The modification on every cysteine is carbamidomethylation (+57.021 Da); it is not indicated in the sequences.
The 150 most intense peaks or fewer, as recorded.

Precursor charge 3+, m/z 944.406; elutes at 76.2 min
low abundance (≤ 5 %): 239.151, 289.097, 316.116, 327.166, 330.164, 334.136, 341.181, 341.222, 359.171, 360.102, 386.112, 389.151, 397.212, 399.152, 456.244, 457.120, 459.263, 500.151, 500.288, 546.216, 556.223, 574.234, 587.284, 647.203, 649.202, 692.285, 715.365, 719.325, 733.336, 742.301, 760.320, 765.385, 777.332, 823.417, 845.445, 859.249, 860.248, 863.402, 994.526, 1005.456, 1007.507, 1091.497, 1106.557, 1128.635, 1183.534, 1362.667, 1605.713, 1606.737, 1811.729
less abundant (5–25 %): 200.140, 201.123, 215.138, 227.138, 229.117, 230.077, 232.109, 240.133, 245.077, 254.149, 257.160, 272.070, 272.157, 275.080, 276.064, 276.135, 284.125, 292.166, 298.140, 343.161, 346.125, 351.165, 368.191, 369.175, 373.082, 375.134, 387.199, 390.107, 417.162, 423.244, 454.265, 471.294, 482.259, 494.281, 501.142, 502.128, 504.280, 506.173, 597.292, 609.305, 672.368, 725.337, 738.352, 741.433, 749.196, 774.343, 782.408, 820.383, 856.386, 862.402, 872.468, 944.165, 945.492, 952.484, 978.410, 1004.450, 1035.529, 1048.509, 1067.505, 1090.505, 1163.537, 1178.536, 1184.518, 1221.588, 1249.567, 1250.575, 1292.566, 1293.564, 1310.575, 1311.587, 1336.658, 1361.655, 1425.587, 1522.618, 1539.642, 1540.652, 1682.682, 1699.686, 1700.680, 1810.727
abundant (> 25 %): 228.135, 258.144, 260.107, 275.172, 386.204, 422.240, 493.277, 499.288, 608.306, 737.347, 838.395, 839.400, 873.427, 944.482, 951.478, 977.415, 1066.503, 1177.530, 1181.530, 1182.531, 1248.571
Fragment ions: y2 +QK = 275.172 | y3 +F = 422.240 | y4 +A = 493.277 | y5 +D = 608.306 | y6 +E = 737.347 | y6(2+) = 369.175 | y7 +T = 838.395 | y8 +L = 951.478 | y9 +D = 1066.503 | y10 +D = 1181.530 | y11 +E = 1310.575 | y12 +D = 1425.587 | y13 +N = 1539.642 | y14 +C = 1699.686 | b3 +SAL = 272.157 | b4 +N = 386.204 | b5 +I = 499.288 | b7 +DC = 774.343 | b9 +VM = 1004.450 | y2-H2O = 257.160 | y2-NH3 = 258.144 | y7-H2O = 820.383 | y13-NH3 = 1522.618 | y15-NH3 = 1810.727 | b3-H2O = 254.149 | b4-H2O = 368.191 | b5-NH3 = 482.259 | b6-NH3 = 597.292 | b8-NH3 = 856.386 | a5 = 471.294 | int. LN-CO = 200.140 | int. ID-CO = 201.123 | int. LT = 215.138 | int. LN = 228.135 | int. ID = 229.117 | int. ND = 230.077 | int. DE = 245.077 | int. CV = 260.107 | int. CN = 275.080 | int. DC = 276.064 | int. FQ = 276.135 | int. QC = 289.097 | int. EDA = 316.116 | int. DLT = 330.164 | int. NID = 343.161 | int. TED = 346.125 | int. DED = 360.102 | int. DCV = 375.134 | int. IDC = 389.151 | int. CND = 390.107 | int. TEDA = 417.162 | int. LNID = 456.244 | int. DCVM = 506.173 | y3 M+1 = 423.244 | y4 M+1 = 494.281 | b5 M+1 = 500.288 | y5 M+1 = 609.305 | y6 M+1 = 738.352 | y7 M+1 = 839.400 | y8 M+1 = 952.484 | b9 M+1 = 1005.456 | y9 M+1 = 1067.505 | y10 M+1 = 1182.531 | y10 M+2 = 1183.534 | y11 M+1 = 1311.587 | y13 M+1 = 1540.652 | y14 M+1 = 1700.680 | y15-NH3 M+1 = 1811.729
Top hit: SALNIDCVMQCNDEDDLTEDAFQK, 0.90
Formula: C114H179N31O47S3 | Explained intensity: 62% | Backbone bonds with an ion: 18 of 23 | Protein match: ADF-H domain-containing protein (DPMN_093834, A0A9D4R1D6) | Species: Dreissena polymorpha | Order taken from the database: S1-L3, D6-C7, V8-M9, Q23-K24

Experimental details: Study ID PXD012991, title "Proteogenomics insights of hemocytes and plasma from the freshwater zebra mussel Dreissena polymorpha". Source species: Dreissena polymorpha. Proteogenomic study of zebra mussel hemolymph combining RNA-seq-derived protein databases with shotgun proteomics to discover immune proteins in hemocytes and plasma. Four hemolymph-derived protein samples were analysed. Enzyme: trypsin. The spectra were recorded on Q Exactive.